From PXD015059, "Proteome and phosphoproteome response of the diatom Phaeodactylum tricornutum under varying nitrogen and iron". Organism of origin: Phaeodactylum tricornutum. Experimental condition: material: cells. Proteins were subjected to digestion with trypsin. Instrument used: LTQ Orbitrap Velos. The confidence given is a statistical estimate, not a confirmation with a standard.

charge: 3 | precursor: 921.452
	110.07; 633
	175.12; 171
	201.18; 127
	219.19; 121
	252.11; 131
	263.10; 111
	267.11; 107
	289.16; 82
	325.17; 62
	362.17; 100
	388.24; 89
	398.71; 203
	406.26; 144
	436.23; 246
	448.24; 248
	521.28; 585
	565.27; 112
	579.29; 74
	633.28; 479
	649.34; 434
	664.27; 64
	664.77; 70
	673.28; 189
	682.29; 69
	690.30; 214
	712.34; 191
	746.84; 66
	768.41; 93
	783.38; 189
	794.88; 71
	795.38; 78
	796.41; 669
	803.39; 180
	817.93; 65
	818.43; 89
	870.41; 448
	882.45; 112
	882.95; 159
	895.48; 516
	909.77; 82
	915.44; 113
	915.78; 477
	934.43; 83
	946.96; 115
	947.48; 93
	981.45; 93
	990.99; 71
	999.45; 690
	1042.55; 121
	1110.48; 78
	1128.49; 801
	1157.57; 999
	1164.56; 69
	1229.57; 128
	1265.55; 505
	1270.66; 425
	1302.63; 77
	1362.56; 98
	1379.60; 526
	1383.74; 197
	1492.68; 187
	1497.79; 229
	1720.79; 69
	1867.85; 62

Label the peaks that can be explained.
  110.07 imm H
  175.12 y1+
  252.11 NH internal
  263.10 FD internal
  267.11 HE internal
  289.16 y2+
  362.17 VFD internal
  406.26 b1+
  436.23 y3+
  521.28 b2+
  565.27 y4+
  633.28 y10++
  649.34 b3+
  690.30 y11++
  712.34 y5+
  746.84 y12++
  783.38 y6+
  794.88 y13-NH3++
  795.38 y13-NH3++ M+1
  796.41 b4+
  803.39 y13++
  817.93 b11++
  818.43 b11++ M+1
  870.41 y7+
  882.45 b12++
  882.95 b12++ M+1
  895.48 b5+
  915.44 prec-H2O+++
  915.78 prec-NH3+++
  934.43 y15++
  946.96 b13++
  981.45 y8-H2O+
  999.45 y8+
  1042.55 b6+
  1110.48 y9-H2O+
  1128.49 y9+
  1157.57 b7+
  1265.55 y10+
  1270.66 b8+
  1362.56 y11-NH3+
  1379.60 y11+
  1383.74 b9+
  1492.68 y12+
  1497.79 b10+
  1720.79 y14+
  1867.85 y15+

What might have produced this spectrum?
(+304.21)-TDQFVFDLLNHEESAFEFNR (secure, 99%)

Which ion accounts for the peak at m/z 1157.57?
m/z 1157.57 corresponds to b7+, i.e. the first 7 residues (TDQFVFD), charge 1+.

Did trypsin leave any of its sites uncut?
Missed cleavages: none.

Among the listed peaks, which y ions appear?
y1, y2, y3, y4, y5, y6, y7, y8, y9, y10, y11, y12, y13, y14 and y15.

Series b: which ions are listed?
b1, b2, b3, b4, b5, b6, b7, b8, b9, b10, b11, b12 and b13.